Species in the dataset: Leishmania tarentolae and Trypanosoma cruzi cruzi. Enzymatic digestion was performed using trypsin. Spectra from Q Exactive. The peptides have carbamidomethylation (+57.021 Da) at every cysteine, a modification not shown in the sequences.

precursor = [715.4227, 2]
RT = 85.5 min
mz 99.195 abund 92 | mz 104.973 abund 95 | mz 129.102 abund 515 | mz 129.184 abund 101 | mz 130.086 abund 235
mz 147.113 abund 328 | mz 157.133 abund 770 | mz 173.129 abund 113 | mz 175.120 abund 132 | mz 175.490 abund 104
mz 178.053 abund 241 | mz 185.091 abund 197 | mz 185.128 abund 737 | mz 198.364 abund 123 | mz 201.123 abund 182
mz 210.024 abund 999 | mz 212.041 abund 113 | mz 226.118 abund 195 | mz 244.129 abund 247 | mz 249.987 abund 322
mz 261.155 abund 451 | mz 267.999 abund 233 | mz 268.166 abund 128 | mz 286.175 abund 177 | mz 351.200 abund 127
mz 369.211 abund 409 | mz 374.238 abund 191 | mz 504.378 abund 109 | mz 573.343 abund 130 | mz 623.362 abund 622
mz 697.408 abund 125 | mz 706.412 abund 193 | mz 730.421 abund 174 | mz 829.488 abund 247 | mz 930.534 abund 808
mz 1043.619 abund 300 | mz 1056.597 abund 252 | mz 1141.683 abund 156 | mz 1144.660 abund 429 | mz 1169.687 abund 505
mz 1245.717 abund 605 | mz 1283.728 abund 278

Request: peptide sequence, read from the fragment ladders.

The precursor's neutral mass is 1428.831 Da, given m/z 715.4227 and charge 2+.

From a start of water plus a proton (19.018), the y ions read from the C-terminal end:
y1 147.113: +128.095 = K
y2 261.155: +114.042 = N
y3 374.238: +113.083 = L/I
y(n) 730.421: +356.183 = a stretch that the mass alone does not identify
y(n) 829.488: +99.067 = V
y(n) 930.534: +101.046 = T
y(n) 1043.619: +113.085 = L/I
y(n) 1144.660: +101.041 = T
y(n) 1245.717: +101.057 = T
Subtract the last y ion from the whole peptide (MH+): 184.12 = perhaps A + L/I (order unknown)

With a proton (1.007) as the starting point, the b ladder from the N-terminus reads:
b2 185.128: +184.121 = perhaps A + L/I (order unknown)
b3 286.175: +101.047 = T
b(n) 1056.597: +770.422 = a stretch that the mass alone does not identify
b(n) 1169.687: +113.090 = L/I
b(n) 1283.728: +114.041 = N
Delta (MH+ - H2O - last b): 128.10 = K

Partial sequence: [184.121 Da]TTLTV[356.183 Da]LNK. L is written for L/I.

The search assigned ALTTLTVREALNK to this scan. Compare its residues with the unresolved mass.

- AL: calculated 184.121, observed 184.121
- REA: calculated 356.181, observed 356.183
Its calculated mass is 1428.830 Da, and the precursor gives 1428.831.

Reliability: 0.99
Assigned peaks: y1-18 at 129.102, y1-17 at 130.086, y1 at 147.113, a2 at 157.133, internal TV-28 at 173.129, b2 at 185.128, internal TV at 201.123, y2-17 at 244.129, y2 at 261.155, b3-18 at 268.166, b3 at 286.175, b4-18 at 369.211, y3 at 374.238, y11(2+) at 623.362, parent-18(2+) at 706.412, y6 at 730.421, y7 at 829.488, y8 at 930.534, y9 at 1043.619, b10 at 1056.597, y10 at 1144.660, b11 at 1169.687, y11 at 1245.717, b12 at 1283.728